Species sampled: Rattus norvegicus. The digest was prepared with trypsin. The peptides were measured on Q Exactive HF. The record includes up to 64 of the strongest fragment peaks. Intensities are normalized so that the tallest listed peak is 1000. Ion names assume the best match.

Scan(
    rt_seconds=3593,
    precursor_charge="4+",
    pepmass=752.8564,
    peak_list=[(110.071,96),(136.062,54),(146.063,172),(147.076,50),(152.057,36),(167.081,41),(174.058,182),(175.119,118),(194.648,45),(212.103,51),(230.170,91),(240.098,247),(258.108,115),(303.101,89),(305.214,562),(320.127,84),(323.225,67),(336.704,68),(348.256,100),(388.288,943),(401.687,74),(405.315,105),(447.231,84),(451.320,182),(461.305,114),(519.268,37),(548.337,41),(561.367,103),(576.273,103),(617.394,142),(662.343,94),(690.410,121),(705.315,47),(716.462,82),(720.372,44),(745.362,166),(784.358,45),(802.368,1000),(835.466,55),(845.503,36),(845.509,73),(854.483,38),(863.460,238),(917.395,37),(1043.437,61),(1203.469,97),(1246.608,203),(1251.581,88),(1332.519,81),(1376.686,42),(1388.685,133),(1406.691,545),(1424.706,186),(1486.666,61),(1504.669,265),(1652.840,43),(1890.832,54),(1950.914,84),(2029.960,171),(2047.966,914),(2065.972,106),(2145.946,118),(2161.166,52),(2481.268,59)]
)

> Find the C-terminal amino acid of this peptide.
Arginine, symbol R.

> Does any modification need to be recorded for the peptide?
Yes. Modification list: acetylation on the N-terminus, a TMTpro tag on K4, a TMTpro tag on K7, carbamidomethylation on C10 and phosphorylation on S12.

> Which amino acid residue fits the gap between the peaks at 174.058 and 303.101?
A difference of 129.043 is observed; it matches glutamate (E), residue mass 129.043.

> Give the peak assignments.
{"175.12": "y1 +R", "447.23": "y4 +NSA", "576.27": "y5 +E", "705.32": "y6 +E", "802.37": "y7 +P", "401.69": "y7++", "917.40": "y8 +D", "2145.95": "y16", "174.06": "b1 +(ac)-M", "303.10": "b2 +E", "863.46": "b4 +QK(tmtpro)", "854.48": "b9++", "784.36": "y7-H2O", "1043.44": "y10-H3PO4", "1203.47": "y11-H3PO4", "1332.52": "y12-H3PO4", "1950.91": "y15-H3PO4", "2047.97": "y16-H3PO4", "146.06": "a1", "835.47": "a4", "617.39": "int(K(tmtpro)PS)", "690.41": "int(EQK(tmtpro))", "716.46": "int(PSK(tmtpro)V)", "845.50": "int(PSK(tmtpro)VE)", "305.21": "whole tag"}

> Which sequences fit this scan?
(ac)-MEQK(tmtpro)PSK(tmtpro)VEC(cam)GS(ph)DPEENSAR, 98%

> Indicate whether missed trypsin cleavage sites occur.
Missed sites: 1, after K7.

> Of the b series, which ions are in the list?
b1, b2, b4 and b9.

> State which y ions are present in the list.
y1, y4, y5, y6, y7, y8 and y16.

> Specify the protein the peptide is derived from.
Thyroid hormone receptor alpha (Thra, P63059), residues 1 to 20.